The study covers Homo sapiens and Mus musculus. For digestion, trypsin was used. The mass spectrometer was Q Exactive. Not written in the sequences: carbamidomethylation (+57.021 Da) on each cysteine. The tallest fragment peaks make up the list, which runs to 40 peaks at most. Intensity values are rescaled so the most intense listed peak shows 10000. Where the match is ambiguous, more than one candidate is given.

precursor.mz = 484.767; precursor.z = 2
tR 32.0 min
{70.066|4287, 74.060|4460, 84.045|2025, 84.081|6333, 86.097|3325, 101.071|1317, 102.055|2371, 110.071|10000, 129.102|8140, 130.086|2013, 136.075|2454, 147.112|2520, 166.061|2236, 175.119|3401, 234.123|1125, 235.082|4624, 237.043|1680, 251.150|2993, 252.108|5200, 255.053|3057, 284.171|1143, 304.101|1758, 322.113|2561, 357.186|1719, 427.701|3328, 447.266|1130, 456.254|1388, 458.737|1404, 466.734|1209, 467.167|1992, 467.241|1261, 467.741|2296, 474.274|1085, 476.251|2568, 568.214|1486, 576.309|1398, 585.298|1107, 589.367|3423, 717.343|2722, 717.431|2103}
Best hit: HNQTLSLR, fairly high
Mods: none | Theoretical neutral mass: 967.5199 Da | Explained intensity: 38% | Bond coverage: 3 of 7
Peak assignments:
175.119: y1
589.367: y5
717.431: y6
252.108: b2
235.082: b2-NH3
476.251: parent-NH3²⁺
74.060: imm. T
84.045: imm. Q-NH3
86.097: imm. L/I
101.071: imm. Q
110.071: imm. H